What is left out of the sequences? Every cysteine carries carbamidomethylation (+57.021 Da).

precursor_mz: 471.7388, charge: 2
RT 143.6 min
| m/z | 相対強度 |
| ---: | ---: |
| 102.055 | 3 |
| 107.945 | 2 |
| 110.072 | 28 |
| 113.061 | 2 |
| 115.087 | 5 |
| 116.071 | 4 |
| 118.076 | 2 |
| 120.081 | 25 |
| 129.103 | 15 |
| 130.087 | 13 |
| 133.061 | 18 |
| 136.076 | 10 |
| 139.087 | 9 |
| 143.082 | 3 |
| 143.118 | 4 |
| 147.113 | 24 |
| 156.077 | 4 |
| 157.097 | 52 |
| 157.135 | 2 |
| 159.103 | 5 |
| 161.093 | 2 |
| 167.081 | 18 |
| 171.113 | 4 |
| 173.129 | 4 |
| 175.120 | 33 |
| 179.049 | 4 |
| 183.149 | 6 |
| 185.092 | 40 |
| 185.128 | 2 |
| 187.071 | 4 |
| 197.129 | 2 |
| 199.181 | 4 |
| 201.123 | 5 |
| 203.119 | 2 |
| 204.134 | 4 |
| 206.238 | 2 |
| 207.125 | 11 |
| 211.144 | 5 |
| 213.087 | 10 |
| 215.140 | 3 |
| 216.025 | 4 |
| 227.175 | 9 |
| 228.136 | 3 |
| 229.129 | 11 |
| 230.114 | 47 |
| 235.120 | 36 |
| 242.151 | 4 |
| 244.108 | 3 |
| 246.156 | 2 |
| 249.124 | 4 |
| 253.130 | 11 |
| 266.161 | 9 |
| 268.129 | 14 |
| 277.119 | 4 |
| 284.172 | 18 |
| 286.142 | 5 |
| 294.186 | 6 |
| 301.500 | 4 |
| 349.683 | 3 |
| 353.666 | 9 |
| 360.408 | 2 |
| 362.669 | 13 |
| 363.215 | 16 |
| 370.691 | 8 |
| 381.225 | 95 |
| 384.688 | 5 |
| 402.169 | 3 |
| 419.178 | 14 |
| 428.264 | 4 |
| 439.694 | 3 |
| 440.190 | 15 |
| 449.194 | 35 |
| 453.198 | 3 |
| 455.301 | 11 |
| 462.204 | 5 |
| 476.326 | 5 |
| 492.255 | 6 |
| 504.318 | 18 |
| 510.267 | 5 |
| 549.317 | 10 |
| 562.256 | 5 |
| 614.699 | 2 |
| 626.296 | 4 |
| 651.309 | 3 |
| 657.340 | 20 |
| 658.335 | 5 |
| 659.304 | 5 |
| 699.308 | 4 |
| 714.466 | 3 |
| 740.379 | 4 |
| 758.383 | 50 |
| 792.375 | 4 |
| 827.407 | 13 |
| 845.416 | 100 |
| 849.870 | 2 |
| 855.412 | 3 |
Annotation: y1 = 147.113; y2 = 284.172; y3 = 381.225; y4 = 510.267; y5 = 657.340; y6 = 758.383; y7 = 845.416; b2 = 185.092; b3 = 286.142; b5 = 562.256; b6 = 659.304; y1-H2O = 129.103; y1-NH3 = 130.087; y2-H2O = 266.161; y3-H2O = 363.215; y4-H2O = 492.255; y6-H2O = 740.379; y6-H2O(2+) = 370.691; y7-H2O = 827.407; b2-H2O = 167.081; b3-H2O = 268.129; a2 = 157.097; int PH-CO = 207.125; int PH = 235.120; int TF = 249.124; int FE = 277.119; imm(E) = 102.055; imm(H) = 110.072; imm(F) = 120.081
Call: PSTFEPHK [confident]
Elemental formula: C43H63N11O13 | Mass error: +2.5 ppm | Matched intensity: 58% | Neutral mass: 941.463 Da | Order not fixed by the main ion series: none

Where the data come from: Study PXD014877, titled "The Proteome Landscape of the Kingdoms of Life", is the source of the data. The sample: organism: Gallus gallus; fraction: high-pH fraction 7. Digest: trypsin. Spectra from Q Exactive, fragmentation method HCD.